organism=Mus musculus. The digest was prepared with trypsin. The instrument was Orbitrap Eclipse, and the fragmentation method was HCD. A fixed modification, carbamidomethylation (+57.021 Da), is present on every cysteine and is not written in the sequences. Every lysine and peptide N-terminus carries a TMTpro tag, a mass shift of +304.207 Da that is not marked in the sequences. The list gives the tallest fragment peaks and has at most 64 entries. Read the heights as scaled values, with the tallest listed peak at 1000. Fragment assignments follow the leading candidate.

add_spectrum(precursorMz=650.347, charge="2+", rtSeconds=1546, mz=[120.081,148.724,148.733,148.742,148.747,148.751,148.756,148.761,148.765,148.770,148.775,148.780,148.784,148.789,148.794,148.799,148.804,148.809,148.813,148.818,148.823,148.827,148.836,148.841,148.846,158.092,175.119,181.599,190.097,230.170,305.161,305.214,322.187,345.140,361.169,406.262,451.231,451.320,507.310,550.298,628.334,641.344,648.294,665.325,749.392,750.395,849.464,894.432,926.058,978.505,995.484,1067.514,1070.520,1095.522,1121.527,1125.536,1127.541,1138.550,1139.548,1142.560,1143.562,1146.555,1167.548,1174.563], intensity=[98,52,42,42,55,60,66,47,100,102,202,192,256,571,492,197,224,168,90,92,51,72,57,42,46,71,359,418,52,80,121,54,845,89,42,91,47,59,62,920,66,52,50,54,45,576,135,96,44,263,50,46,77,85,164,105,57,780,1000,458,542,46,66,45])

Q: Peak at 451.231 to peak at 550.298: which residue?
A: They sit 99.067 apart, and that matches valine (V) (residue mass 99.068).

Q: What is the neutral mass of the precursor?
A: Neutral mass: 1298.679 Da; formula: (m/z − 1.00728) × 2.

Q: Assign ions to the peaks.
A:
m/z 175.119: y1
m/z 322.187: y2
m/z 451.231: y3
m/z 550.298: y4
m/z 665.325: y5
m/z 894.432: y7
m/z 406.262: b1
m/z 507.310: b2
m/z 750.395: b4
m/z 849.464: b5
m/z 978.505: b6
m/z 158.092: y1-NH3
m/z 305.161: y2-NH3
m/z 648.294: y5-NH3
m/z 641.344: precursor-H2O++
m/z 345.140: internal-TQD
m/z 120.081: imm F
m/z 305.214: cleaved tag

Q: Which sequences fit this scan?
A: TTQDVEFR (0.99)

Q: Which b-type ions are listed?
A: b1, b2, b4, b5 and b6.

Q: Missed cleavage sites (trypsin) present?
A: No missed cleavages.